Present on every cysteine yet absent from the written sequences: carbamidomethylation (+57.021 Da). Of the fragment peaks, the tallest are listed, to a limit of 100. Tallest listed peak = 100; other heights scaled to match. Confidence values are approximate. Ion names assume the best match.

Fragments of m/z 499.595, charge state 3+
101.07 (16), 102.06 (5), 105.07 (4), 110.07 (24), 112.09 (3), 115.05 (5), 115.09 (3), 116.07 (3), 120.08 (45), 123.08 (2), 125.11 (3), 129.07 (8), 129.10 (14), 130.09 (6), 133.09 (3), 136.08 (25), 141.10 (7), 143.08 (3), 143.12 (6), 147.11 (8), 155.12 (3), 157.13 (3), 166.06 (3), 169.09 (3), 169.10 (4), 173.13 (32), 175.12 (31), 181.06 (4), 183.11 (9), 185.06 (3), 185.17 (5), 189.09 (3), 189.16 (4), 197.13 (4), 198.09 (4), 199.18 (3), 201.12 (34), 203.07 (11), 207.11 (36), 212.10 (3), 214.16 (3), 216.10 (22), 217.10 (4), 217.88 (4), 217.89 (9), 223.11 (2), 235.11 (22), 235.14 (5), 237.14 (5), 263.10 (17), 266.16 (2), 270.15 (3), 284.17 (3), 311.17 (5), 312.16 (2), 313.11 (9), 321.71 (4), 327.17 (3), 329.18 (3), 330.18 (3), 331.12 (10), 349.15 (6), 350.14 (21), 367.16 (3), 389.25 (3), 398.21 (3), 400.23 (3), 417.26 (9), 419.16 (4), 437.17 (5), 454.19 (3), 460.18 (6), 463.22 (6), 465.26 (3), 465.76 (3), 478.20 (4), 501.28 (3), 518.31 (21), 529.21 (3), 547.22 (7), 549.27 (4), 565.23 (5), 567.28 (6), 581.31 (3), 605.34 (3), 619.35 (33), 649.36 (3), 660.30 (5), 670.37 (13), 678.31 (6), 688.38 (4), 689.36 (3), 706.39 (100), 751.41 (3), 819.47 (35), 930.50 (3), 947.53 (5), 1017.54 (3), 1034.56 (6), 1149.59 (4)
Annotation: 175.12: y1 +R, 417.26: y2 +K(+114.04), 518.31: y3 +T, 619.35: y4 +T, 706.39: y5 +S, 819.47: y6 +I, 947.53: y7 +Q, 1034.56: y8 +S, 1149.59: y9 +D, 201.12: b2 +IS, 463.22: b4 +FD, 678.31: b6 +SQ, 400.23: y2-NH3, 501.28: y3-NH3, 688.38: y5-H2O, 689.36: y5-NH3, 930.50: y7-NH3, 465.26: y7-H2O(2+), 465.76: y7-NH3(2+), 1017.54: y8-NH3, 183.11: b2-H2O, 330.18: b3-H2O, 660.30: b6-H2O, 173.13: a2, 185.06: int(DS-H2O), 189.09: int(ST), 198.09: int(SQ-H2O), 203.07: int(DS), 207.11: int(SF-CO), 216.10: int(SQ), 217.10: int(SF-H2O), 235.11: int(SF), 263.10: int(FD), 311.17: int(SQI-H2O), 313.11: int(DSQ-H2O), 329.18: int(SQI), 331.12: int(DSQ), 350.14: int(SFD), 437.17: int(SFDS), 478.20: int(FDSQ), 101.07: immonium Q, 112.09: immonium R-NH3, 120.08: immonium F
Interpretation: ISFDSQISTTK(+114.04)R - almost certain, 99%
Molecular formula: C63H105N19O23; Bond coverage: 10 of 11; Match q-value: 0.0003; Stretches of unproven order: I1-S2

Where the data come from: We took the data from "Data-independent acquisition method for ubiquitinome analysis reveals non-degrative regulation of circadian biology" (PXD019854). This sample is of Homo sapiens origin. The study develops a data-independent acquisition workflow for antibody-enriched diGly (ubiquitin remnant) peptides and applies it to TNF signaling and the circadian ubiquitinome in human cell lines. Sample conditions: strain: U2OS; material: cells; treatment: MG132 (proteasome inhibitor); dose: 10 µM; time: 4 h; medium: DMEM with 10% fetal bovine serum; extract: diGly (K-ε-GG) antibody enrichment; fraction: pool P2. The proteins were cleaved with trypsin. Recorded with HCD fragmentation (instrument: Q Exactive).